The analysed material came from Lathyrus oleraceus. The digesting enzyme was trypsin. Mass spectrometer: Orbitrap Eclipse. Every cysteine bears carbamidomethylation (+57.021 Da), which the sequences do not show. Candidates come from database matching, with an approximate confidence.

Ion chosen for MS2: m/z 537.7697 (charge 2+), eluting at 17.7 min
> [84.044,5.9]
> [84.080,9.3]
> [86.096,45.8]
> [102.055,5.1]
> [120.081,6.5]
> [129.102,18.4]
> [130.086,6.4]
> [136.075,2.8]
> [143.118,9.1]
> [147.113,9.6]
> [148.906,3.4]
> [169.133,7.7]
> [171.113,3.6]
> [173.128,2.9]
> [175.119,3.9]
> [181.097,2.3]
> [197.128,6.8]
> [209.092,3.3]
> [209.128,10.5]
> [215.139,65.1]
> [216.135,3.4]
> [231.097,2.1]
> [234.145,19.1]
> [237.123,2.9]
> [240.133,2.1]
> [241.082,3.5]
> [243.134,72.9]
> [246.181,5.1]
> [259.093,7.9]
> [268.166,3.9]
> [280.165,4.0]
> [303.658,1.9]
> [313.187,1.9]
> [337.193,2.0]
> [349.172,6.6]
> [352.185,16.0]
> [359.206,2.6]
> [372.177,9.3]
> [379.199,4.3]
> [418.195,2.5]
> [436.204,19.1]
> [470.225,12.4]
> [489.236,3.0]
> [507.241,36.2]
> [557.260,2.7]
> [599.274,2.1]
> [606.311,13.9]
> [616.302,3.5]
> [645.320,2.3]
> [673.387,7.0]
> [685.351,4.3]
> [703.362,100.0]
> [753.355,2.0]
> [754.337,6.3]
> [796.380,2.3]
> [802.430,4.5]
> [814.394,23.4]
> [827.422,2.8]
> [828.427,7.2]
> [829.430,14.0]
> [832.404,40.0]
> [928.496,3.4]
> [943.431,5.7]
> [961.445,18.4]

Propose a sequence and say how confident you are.
IEEPVASDSK
P(correct): 99%

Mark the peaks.
* 147.113 = y1
* 234.145 = y2
* 349.172 = y3
* 436.204 = y4
* 507.241 = y5
* 606.311 = y6
* 303.658 = y6^2
* 703.362 = y7
* 352.185 = y7^2
* 832.404 = y8
* 961.445 = y9
* 243.134 = b2
* 372.177 = b3
* 129.102 = y1-H2O
* 130.086 = y1-NH3
* 216.135 = y2-H2O
* 418.195 = y4-H2O
* 489.236 = y5-H2O
* 685.351 = y7-H2O
* 814.394 = y8-H2O
* 943.431 = y9-H2O
* 215.139 = a2
* 143.118 = internal-VA-CO
* 169.133 = internal-PV-CO
* 171.113 = internal-VA
* 197.128 = internal-PV
* 231.097 = internal-EE-CO
* 241.082 = internal-EE-H2O
* 259.093 = internal-EE
* 268.166 = internal-PVA
* 470.225 = internal-PVASD
* 557.260 = internal-PVASDS
* 84.044 = imm. E-H2O
* 84.080 = imm. K-NH3
* 86.096 = imm. L/I
* 102.055 = imm. E

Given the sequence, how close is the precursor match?
Theoretical m/z = 537.7693, thus error = +0.7 ppm.